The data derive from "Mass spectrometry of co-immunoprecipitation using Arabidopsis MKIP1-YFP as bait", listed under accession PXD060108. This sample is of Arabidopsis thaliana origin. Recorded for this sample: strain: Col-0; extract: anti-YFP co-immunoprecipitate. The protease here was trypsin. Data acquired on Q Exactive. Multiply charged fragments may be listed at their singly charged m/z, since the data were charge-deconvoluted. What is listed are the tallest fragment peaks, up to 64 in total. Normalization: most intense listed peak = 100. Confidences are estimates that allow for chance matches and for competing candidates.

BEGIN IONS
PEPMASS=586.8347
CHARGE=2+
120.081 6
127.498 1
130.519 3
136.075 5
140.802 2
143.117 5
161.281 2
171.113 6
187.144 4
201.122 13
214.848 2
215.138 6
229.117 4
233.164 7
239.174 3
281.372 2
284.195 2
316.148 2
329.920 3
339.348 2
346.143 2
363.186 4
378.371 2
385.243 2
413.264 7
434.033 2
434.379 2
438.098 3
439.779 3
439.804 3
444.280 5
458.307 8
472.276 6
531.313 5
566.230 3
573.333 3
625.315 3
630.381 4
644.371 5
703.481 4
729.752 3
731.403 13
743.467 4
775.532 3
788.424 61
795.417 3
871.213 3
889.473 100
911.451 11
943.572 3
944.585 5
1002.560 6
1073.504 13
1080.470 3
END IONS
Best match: GIITGSADGLLR (0.99)
Mods: none; Error: -1.1 ppm; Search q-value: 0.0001
Explained peaks:
458.307  y4
573.333  y5
644.371  y6
731.403  y7
788.424  y8
889.473  y9
1002.560  y10
171.113  b2
284.195  b3
385.243  b4
143.117  a2
187.144  internal-IT-28
215.138  internal-IT